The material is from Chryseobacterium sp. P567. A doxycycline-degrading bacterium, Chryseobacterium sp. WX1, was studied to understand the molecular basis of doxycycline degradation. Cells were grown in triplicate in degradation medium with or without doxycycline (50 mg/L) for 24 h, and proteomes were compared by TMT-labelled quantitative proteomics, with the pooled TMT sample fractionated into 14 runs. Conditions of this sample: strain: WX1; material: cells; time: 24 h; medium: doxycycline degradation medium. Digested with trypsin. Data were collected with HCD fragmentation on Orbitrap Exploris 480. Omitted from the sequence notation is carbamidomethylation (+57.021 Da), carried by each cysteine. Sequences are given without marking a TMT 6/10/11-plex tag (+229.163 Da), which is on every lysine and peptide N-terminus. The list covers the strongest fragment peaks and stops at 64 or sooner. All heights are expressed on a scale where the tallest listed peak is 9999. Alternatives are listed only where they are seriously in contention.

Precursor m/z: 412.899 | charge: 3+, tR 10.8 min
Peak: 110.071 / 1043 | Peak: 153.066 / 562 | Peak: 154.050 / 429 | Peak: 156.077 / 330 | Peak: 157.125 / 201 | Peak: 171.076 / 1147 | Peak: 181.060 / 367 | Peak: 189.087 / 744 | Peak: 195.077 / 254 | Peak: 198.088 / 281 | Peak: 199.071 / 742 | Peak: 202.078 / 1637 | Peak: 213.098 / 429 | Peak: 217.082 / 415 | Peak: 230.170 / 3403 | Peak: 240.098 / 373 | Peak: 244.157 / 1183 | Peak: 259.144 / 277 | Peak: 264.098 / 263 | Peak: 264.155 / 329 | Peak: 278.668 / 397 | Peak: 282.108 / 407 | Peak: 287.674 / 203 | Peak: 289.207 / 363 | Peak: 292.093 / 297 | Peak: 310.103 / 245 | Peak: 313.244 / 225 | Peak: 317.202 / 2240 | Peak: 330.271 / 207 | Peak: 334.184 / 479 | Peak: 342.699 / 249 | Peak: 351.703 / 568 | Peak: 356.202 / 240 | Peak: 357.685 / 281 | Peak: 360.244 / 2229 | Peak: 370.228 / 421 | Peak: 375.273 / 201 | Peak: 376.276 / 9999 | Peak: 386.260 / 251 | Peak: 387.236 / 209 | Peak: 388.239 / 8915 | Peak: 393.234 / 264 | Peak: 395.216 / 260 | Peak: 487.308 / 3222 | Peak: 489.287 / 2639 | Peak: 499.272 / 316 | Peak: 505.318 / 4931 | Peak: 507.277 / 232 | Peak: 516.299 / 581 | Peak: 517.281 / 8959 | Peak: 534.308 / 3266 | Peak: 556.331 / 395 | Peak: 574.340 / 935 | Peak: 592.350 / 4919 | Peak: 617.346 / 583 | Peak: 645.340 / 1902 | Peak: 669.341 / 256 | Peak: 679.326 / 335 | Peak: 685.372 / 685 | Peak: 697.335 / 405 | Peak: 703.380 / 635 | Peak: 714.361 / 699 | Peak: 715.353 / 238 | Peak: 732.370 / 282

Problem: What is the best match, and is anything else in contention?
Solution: SAEQSEK
Assignment confidence: 0.99

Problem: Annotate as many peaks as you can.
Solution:
189.087  SE-CO internal
199.071  SE-H2O internal
217.082  SE internal
230.170  whole tag
244.157  y2-H2O++
287.674  y3-H2O++
289.207  a1+
317.202  b1+
351.703  y4-H2O++
360.244  a2+
370.228  b2-H2O+
376.276  y1+
388.239  b2+
487.308  y2-H2O+
489.287  a3+
499.272  b3-H2O+
505.318  y2+
517.281  b3+
574.340  y3-H2O+
592.350  y3+
617.346  a4+
645.340  b4+
703.380  y4-NH3+
714.361  b5-H2O+
715.353  b5-NH3+
732.370  b5+